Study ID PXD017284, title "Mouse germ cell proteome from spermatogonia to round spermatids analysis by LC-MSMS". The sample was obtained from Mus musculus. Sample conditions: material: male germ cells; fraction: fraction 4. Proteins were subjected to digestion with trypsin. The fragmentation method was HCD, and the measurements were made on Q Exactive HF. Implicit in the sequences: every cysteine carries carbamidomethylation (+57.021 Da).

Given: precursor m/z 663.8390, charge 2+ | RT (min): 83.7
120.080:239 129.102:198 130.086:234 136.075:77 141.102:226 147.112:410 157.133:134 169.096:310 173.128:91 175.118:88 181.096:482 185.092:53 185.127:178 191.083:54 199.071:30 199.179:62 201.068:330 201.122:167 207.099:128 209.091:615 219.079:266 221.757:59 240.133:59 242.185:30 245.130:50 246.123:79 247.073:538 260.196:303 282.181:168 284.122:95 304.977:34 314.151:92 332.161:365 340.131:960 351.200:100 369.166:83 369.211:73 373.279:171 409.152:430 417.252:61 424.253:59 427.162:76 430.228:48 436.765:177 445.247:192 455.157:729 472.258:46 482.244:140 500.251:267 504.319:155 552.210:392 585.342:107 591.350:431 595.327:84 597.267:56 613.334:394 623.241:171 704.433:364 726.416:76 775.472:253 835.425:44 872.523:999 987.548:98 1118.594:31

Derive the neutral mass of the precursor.
Result 1325.663 Da; calc: (m/z − 1.00728) × 2.

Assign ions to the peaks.
y1-H2O+ 129.10
y1-NH3+ 130.09
PA-CO internal 141.10
y1+ 147.11
AL-CO internal 157.13
PA internal 169.10
LS-CO internal 173.13
a2+ 181.10
AL internal 185.13
b2-H2O+ 191.08
SM-H2O internal 201.07
LS internal 201.12
b2+ 209.09
SM internal 219.08
y2-H2O+ 242.19
ML internal 245.13
MD internal 247.07
y2+ 260.20
PAL internal 282.18
DPA internal 284.12
LSM-H2O internal 314.15
LSM internal 332.16
b3+ 340.13
PALS internal 369.21
y3+ 373.28
a4+ 427.16
y8++ 436.77
LSML internal 445.25
b4+ 455.16
PALSM internal 500.25
y4+ 504.32
b5+ 552.21
y5+ 591.35
PALSML internal 613.33
b6+ 623.24
y6+ 704.43
y7+ 775.47
y8+ 872.52
y9+ 987.55
y10+ 1118.59

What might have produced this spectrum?
(-17.03)-QPMDPALSMLIK
How sure: very high

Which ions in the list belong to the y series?
y1, y2, y3, y4, y5, y6, y7, y8, y9 and y10.